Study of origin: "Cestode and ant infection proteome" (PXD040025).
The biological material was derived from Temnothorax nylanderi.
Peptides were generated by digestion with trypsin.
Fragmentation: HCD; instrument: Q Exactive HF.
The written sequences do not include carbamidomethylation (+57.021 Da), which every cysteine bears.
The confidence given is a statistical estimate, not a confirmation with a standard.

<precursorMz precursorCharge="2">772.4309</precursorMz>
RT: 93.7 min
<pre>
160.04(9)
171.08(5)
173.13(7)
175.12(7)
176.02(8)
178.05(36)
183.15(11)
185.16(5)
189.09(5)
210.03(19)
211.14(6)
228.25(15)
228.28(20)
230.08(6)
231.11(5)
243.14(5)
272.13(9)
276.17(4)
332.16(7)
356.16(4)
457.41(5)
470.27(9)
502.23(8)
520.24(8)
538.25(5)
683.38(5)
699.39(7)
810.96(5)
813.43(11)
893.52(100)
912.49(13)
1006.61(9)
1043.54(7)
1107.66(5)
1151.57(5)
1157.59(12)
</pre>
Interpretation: TSTFTIPIVNPPTR, probability 99%
Formula: C70H114N18O21
Calculated monoisotopic mass: 1542.8406 Da
Precursor mass error: +4.3 ppm
Order not shown by the fragments: T1-S2, T3-F4, P7-I8, V9-N10
Peak labels:
b2-H2O: 171.08
y1: 175.12
int(IP-CO): 183.15
b2: 189.09
int(IP): 211.14
b3-H2O: 272.13
y2: 276.17
y4: 470.27
b5-H2O: 520.24
b5: 538.25
y6: 683.38
y8: 893.52
y9: 1006.61
y10: 1107.66